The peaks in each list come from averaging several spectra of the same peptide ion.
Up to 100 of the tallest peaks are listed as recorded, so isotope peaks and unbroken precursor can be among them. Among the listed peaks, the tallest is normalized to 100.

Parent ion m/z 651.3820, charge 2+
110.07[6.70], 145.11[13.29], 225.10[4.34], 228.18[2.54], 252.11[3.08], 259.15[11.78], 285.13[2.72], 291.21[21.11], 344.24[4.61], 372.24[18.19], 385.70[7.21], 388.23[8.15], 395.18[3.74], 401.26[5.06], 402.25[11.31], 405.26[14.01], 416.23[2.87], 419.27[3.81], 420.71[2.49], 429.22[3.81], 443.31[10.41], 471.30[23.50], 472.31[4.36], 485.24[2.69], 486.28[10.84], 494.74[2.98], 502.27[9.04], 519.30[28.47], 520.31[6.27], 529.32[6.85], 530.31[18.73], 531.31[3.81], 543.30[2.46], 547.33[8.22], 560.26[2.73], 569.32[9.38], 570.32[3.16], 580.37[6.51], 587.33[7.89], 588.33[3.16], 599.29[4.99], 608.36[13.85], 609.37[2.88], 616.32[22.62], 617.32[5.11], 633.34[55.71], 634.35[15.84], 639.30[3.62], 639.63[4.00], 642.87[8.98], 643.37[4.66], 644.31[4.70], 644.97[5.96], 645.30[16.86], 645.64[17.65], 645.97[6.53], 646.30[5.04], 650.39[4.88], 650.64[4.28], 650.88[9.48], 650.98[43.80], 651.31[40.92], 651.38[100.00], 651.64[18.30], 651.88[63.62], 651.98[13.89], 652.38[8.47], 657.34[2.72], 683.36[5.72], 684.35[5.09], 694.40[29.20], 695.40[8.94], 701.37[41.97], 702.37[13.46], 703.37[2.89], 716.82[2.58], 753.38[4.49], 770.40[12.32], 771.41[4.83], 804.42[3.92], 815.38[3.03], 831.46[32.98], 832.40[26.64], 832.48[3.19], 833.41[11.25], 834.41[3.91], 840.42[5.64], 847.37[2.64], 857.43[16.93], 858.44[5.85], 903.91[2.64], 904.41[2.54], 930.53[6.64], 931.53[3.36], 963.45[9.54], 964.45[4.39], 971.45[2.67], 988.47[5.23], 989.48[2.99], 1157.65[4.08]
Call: (+144.10)-NLVHFQQK(+144.10), probability 99%
Mods: an iTRAQ 4-plex tag on the N-terminus and an iTRAQ 4-plex tag on K8
Chemical formula: C54[13C]6H96N16[15N]2O14
Theoretical neutral mass: 1300.7495 Da
Explained intensity: 42%
Residues whose order the peaks leave open: none
Assigned peaks: 291.21 -> y1, 419.27 -> y2, 547.33 -> y3, 694.40 -> y4, 831.46 -> y5, 416.23 -> y5++, 930.53 -> y6, 259.15 -> b1, 372.24 -> b2, 471.30 -> b3, 608.36 -> b4, 401.26 -> y2-H2O, 402.25 -> y2-NH3, 529.32 -> y3-H2O, 530.31 -> y3-NH3, 344.24 -> a2, 443.31 -> a3, 580.37 -> a4, 642.87 -> prec-NH3++, 651.38 -> prec++, 110.07 -> imm(H), 145.11 -> whole tag, 472.31 -> b3 M+1, 531.31 -> y3-NH3 M+1, 609.37 -> b4 M+1, 643.37 -> prec-NH3++ M+1, 651.88 -> prec++ M+1, 652.38 -> prec++ M+2, 695.40 -> y4 M+1, 832.48 -> y5 M+1, 931.53 -> y6 M+1

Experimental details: The sample was obtained from Plasmodium falciparum. The fragments were produced by HCD.